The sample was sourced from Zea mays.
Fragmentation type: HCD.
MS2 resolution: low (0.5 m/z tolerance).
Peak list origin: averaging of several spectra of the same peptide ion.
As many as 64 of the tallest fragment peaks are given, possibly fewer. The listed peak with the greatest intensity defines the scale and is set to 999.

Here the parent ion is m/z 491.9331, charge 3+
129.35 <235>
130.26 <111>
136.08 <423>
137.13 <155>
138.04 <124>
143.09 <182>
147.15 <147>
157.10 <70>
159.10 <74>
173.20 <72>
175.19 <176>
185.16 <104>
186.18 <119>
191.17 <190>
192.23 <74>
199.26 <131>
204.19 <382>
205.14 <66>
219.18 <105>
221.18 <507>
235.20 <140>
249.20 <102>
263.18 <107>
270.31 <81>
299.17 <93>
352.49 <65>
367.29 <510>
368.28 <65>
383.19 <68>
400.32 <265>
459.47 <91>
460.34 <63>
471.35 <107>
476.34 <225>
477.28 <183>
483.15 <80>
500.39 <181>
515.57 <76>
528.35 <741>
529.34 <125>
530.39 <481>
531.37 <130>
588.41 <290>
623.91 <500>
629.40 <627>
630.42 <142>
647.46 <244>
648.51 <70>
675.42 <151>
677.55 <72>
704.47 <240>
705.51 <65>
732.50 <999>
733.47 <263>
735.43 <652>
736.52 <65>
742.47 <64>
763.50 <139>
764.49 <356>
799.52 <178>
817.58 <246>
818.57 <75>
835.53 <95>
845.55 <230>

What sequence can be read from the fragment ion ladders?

Precursor record: m/z 491.9331 | charge 3+ | neutral mass 1472.777 Da.

Here is the y series, read from the C-terminus and starting from water plus a proton (19.018):
y1 147.15: +128.13 = K/Q
y2 204.19: +57.04 = G
y3 367.29: +163.10 = Y
y4 530.39: +163.10 = Y
y5 629.40: +99.01 = V
y6 742.47: +113.07 = L/I
y7 799.52: +57.05 = G
Taking the last y ion from MH+ leaves 674.26 = a stretch that the mass alone does not identify

b series, N-terminal end first, starting from the mass of a proton (1.007):
b2 270.31: +269.30 = possibly L/I + R
b? 471.35: +201.04 = possibly N + S
b? 528.35: +57.00 = G
b? 675.42: +147.07 = F
b? 732.50: +57.08 = G
b? 845.55: +113.05 = L/I

Reading, N- to C-terminus: [269.30 Da][201.04 Da]GFGLVYYG(K/Q) (unresolved stretches are given as masses). L stands for leucine or isoleucine, which have the same mass.

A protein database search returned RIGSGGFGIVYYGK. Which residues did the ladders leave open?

The gap of 269.30 is RI, calculated 269.185.
The gap of 201.04 is GSG, calculated 201.075.
Whole peptide: calculated 1472.778 Da, measured 1472.777.

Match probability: 0.99
Identified fragments: 732.50 -> b8, 528.35 -> b6, 629.40 -> y5, 367.29 -> y3, 530.39 -> y4, 136.08 -> imm(Y), 204.19 -> y2, 400.32 -> y7(2+), 733.47 -> b8 isotope, 845.55 -> b9, 500.39 -> a6, 799.52 -> y7, 675.42 -> b7, 147.15 -> y1, 630.42 -> y5 isotope, 531.37 -> y4 isotope, 529.34 -> b6 isotope, 186.18 -> y2-H2O, 471.35 -> b5, 270.31 -> b2, 368.28 -> y3 isotope, 742.47 -> y6